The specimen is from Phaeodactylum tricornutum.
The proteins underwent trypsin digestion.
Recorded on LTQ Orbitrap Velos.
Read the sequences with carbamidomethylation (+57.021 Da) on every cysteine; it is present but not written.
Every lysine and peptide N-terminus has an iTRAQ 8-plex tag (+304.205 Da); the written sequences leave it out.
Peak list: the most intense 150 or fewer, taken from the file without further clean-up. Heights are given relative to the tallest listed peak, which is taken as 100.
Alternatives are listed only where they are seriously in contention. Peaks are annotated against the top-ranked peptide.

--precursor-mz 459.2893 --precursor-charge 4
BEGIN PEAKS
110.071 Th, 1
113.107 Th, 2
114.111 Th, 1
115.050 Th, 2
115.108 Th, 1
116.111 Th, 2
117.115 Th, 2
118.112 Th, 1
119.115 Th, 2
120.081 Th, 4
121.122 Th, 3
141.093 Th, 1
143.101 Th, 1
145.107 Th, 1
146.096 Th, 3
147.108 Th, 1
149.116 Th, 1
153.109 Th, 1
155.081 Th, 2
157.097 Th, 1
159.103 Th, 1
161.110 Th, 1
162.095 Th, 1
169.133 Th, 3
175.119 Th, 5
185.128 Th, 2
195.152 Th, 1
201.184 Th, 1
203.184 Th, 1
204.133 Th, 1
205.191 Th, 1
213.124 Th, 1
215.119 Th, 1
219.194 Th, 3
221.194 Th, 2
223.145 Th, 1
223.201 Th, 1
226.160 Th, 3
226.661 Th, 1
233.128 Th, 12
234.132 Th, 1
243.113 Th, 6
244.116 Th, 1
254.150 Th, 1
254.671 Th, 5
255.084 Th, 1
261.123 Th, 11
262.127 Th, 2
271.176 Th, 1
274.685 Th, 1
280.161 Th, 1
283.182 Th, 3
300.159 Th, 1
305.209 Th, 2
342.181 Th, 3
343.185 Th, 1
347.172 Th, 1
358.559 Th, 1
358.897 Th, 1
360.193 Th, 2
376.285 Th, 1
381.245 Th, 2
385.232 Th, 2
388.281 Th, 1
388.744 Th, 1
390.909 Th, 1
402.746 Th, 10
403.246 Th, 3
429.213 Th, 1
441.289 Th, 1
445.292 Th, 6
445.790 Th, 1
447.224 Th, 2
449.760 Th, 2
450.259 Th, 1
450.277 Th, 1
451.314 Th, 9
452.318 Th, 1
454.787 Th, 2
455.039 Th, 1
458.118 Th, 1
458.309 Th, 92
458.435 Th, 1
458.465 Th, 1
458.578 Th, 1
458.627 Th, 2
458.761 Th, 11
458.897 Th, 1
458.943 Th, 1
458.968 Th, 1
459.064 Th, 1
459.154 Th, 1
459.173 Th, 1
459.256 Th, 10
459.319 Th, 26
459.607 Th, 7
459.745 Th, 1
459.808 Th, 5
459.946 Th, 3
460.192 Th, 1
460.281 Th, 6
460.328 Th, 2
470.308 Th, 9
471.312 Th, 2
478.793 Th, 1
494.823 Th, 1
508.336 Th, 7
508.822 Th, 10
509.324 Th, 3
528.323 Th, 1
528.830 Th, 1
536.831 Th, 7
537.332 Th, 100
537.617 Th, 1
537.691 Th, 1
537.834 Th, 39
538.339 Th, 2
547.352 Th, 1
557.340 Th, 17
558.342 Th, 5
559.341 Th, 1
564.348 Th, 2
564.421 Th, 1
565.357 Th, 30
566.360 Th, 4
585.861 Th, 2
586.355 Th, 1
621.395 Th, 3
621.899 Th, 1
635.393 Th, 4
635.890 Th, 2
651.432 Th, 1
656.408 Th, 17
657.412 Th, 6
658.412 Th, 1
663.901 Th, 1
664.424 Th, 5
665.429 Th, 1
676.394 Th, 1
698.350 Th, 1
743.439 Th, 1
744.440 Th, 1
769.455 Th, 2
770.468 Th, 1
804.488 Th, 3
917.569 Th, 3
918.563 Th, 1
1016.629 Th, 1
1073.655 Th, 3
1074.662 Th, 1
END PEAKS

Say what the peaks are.
| m/z | ion |
|---|---|
| 113.107 | reporter |
| 114.111 | reporter |
| 115.050 | internal GG |
| 115.108 | reporter |
| 116.111 | reporter |
| 117.115 | reporter |
| 118.112 | reporter |
| 119.115 | reporter |
| 121.122 | reporter |
| 155.081 | internal GP |
| 157.097 | internal VG |
| 226.160 | y1(2+) |
| 226.661 | y1(2+) M+1 |
| 254.150 | internal VGP |
| 254.671 | y2(2+) |
| 283.182 | y3(2+) |
| 305.209 | whole tag |
| 381.245 | y5(2+) |
| 402.746 | b4(2+) |
| 403.246 | b4(2+) M+1 |
| 450.277 | b5-H2O(2+) |
| 451.314 | y1 |
| 452.318 | y1 M+1 |
| 454.787 | parent-H2O(4+) |
| 455.039 | parent-NH3(4+) |
| 508.336 | y2 |
| 508.822 | b6(2+) |
| 509.324 | b6(2+) M+1 |
| 528.323 | b7-H2O(2+) |
| 537.332 | b7(2+) |
| 537.834 | b7(2+) M+1 |
| 538.339 | b7(2+) M+2 |
| 565.357 | y3 |
| 566.360 | y3 M+1 |
| 585.861 | b8(2+) |
| 635.393 | b9(2+) |
| 635.890 | b9(2+) M+1 |
| 663.901 | b10(2+) |
| 664.424 | y4 |
| 665.429 | y4 M+1 |
| 804.488 | b4 |
| 917.569 | b5 |
| 1016.629 | b6 |
| 1073.655 | b7 |
| 1074.662 | b7 M+1 |

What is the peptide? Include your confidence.
RLTEIVGPVGGK (near certain)

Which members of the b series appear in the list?
b4, b5, b6, b7, b8, b9 and b10.

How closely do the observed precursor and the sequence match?
The theoretical value, m/z 459.2897, yields a relative error of -0.9 ppm.

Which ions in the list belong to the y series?
y1, y2, y3, y4 and y5.